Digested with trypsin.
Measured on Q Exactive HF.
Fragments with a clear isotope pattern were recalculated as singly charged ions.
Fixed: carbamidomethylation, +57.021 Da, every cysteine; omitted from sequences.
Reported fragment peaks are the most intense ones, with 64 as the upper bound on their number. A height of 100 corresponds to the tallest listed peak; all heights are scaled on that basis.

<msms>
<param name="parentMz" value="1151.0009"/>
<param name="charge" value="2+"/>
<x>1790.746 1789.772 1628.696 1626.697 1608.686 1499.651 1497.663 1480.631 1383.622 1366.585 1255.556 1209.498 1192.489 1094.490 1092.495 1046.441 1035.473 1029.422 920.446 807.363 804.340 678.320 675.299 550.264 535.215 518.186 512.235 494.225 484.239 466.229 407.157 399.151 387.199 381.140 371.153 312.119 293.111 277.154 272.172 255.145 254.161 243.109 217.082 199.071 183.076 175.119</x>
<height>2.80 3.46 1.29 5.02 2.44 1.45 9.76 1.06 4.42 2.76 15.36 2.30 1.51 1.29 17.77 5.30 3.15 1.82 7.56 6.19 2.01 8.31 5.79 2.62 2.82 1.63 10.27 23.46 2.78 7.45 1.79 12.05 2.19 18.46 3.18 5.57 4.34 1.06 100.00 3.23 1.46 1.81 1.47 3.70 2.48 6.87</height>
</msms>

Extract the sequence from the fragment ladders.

With a charge of 2+, the precursor at m/z 1151.0009 amounts to 2299.987 Da as a neutral molecule.

y ladder from the C-terminus, baseline water + proton = 19.018:
y1 175.119: +156.101 = R
y2 272.172: +97.053 = P
y3 387.199: +115.027 = D
y4 550.264: +163.065 = Y
y5 678.320: +128.056 = Q
y6 807.363: +129.043 = E
y7 920.446: +113.083 = L/I
y8 1035.473: +115.027 = D
y9 1092.495: +57.022 = G
y10 1255.556: +163.061 = Y
y11 1383.622: +128.066 = Q
y12 1497.663: +114.041 = N
y13 1626.697: +129.034 = E
y14 1789.772: +163.075 = Y
How far from the last y ion to MH+? 511.22 = a gap that this step does not resolve

The b ladder begins at 1.007 (a proton) and is read from the N-terminus:
b(n) 183.076: +182.069 = a gap that this step does not resolve
b(n) 312.119: +129.043 = E
b(n) 399.151: +87.032 = S
b(n) 512.235: +113.084 = L/I
b(n) 675.299: +163.064 = Y
b(n) 804.340: +129.041 = E
b(n) 1046.441: +242.101 = a gap, perhaps N + Q
b(n) 1209.498: +163.057 = Y

Result: [182.069]ESLYENQYGDLEQYDPR, incomplete where a mass is shown. Any L could be I.

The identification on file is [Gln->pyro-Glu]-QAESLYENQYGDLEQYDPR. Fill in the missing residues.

- [Gln->pyro-Glu]-QA: calculated 182.069, observed 182.069
Total: 2299.987 Da calculated, 2299.987 Da from the precursor.

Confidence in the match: 0.99
Peak labels: y1 175.119 | y2 272.172 | y3 387.199 | y4 550.264 | y5 678.320 | y6 807.363 | y7 920.446 | y8 1035.473 | y9 1092.495 | y10 1255.556 | y11 1383.622 | y12 1497.663 | y13 1626.697 | y14 1789.772 | b2 183.076 | b3 312.119 | b4 399.151 | b5 512.235 | b6 675.299 | b7 804.340 | b9 1046.441 | b10 1209.498 | y2-18 254.161 | y2-17 255.145 | y11-17 1366.585 | y12-17 1480.631 | y13-18 1608.686 | b4-18 381.140 | b5-18 494.225 | b9-17 1029.422 | b10-17 1192.489 | a4 371.153 | a5 484.239 | internal ES-18 199.071 | internal ES 217.082 | internal NQ 243.109 | internal LY 277.154 | internal YE 293.111 | internal YEN 407.157 | internal YENQ 535.215